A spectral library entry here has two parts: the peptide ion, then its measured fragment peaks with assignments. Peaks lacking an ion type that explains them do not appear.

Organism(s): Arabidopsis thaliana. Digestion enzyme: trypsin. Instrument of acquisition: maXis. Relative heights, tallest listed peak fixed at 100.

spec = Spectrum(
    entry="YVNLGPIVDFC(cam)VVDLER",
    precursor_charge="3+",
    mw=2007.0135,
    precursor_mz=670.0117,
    productMz=[316.173, 417.246, 425.238, 445.728, 532.272, 547.285, 631.339, 644.333, 730.409, 731.366, 757.422, 856.484, 890.448, 1118.584, 1152.528, 1251.618],
    h=[11, 14, 13, 9, 64, 19, 100, 15, 56, 13, 26, 18, 77, 11, 39, 16],
    label=["y5^2", "y3", "int(PIVD)", "y7^2", "y4", "b5", "y5", "b6", "y6", "y12^2", "b7", "b8", "y7", "b10", "y9", "y10"]
)
Confidence in the match: firm, 99%

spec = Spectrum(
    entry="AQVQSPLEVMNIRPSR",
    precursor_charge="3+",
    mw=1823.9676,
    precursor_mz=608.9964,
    productMz=[299.171, 315.165, 356.192, 359.201, 409.221, 437.238, 486.773, 498.280, 656.362, 699.878, 754.900, 763.907, 813.442, 856.447, 868.957, 972.538, 1101.589],
    h=[14, 9, 10, 13, 8, 10, 14, 5, 80, 88, 40, 72, 100, 8, 8, 5, 4],
    label=["b3", "int(VQS)", "int(QVQ)", "y3", "b4-H2O", "y7^2", "y8^2", "y4-NH3", "y11^2", "y12^2", "y13-H2O^2", "y13^2", "y14^2", "y7-NH3", "y15-NH3^2", "y8", "y9"]
)
Confidence in the match: firm, 99%